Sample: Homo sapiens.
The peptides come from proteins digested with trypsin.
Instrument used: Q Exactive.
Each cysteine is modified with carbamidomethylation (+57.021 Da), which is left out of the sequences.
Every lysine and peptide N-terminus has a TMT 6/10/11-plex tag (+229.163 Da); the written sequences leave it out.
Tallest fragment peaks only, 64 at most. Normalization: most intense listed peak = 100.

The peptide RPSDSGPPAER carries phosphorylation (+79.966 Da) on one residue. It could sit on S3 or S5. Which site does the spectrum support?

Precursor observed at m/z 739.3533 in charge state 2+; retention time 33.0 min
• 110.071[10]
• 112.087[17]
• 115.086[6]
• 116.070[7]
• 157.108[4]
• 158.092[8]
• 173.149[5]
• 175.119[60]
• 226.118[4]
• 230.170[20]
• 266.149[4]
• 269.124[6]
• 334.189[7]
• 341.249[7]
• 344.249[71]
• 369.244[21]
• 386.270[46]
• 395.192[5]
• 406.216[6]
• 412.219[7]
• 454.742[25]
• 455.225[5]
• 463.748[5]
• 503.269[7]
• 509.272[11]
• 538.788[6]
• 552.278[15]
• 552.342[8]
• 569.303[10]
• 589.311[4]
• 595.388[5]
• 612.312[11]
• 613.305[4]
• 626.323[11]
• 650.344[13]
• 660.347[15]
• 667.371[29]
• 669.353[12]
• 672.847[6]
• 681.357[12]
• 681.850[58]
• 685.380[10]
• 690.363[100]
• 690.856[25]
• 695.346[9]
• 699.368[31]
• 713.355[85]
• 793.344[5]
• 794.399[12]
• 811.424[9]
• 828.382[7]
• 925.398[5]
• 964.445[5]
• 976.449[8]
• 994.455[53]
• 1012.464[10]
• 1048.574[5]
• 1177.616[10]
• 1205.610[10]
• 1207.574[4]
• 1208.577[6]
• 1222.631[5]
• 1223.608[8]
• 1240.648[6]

The modification is assigned to S3: RPS[+79.9663]DSGPPAER. The fragment evidence, y7+ at 713.355 and y8+ at 828.382, agrees with S3 but not with S5.

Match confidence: secure
Peak labels:
112.087: imm(R-NH3)
157.108: y1-H2O+
158.092: y1-NH3+
175.119: y1+
230.170: tag ion
266.149: internal-PPA
386.270: b1+
395.192: internal-PPAE
406.216: b6-H3PO4++
454.742: b7-H3PO4++
455.225: y4-NH3+
503.269: b8-H3PO4++
538.788: b9-H3PO4++
552.278: y5-NH3+
552.342: b3-H3PO4+
569.303: y5+
626.323: y6+
667.371: b4-H3PO4+
690.363: precursor-H3PO4++
695.346: y7-H2O+
713.355: y7+
811.424: b6-H3PO4+
828.382: y8+
994.455: y10-H3PO4+
1205.610: b10-H3PO4+